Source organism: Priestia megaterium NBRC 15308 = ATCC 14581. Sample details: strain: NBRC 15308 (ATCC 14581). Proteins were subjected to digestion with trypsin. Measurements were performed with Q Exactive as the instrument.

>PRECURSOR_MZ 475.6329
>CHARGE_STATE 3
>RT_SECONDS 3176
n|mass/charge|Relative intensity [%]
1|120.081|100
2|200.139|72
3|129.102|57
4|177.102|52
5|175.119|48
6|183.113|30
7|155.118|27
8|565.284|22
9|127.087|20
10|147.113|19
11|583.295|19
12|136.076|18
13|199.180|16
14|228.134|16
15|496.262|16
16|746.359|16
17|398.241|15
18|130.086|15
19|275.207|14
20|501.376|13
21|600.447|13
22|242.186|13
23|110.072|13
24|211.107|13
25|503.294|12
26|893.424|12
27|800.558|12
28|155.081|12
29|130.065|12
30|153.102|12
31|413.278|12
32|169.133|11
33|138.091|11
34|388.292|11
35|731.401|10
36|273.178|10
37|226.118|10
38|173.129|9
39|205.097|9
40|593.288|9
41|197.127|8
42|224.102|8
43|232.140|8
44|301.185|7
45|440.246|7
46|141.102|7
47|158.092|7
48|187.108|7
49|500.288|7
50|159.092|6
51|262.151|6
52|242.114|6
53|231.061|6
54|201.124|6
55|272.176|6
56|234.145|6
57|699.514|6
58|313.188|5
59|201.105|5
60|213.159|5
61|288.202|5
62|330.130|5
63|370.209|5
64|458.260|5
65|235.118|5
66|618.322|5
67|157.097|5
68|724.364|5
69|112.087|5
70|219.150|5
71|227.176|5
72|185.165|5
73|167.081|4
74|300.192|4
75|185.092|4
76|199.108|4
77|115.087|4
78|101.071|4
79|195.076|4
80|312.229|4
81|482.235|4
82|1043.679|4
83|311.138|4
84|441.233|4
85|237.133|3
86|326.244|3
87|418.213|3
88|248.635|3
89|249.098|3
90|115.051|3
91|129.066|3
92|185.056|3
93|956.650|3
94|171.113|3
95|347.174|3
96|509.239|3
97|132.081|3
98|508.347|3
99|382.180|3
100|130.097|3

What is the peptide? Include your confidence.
{"NLGPSGVTVVILKK": "secure"}

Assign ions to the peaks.
a2: 200.139
y1-H2O: 129.102
y1: 147.113
b2: 228.134
y1-NH3: 130.086
y2: 275.207
y4: 501.376
y5: 600.447
b2-NH3: 211.107
y7: 800.558
y3: 388.292
y6: 699.514
y10: 1043.679
y9: 956.650
b6-NH3: 509.239
Probably co-isolated: GFDDVFYSPHSR [z=3] - y1 175.119, b2 205.097, y2 262.151, y4 496.262, y5 583.295, y6 746.359, y7 893.424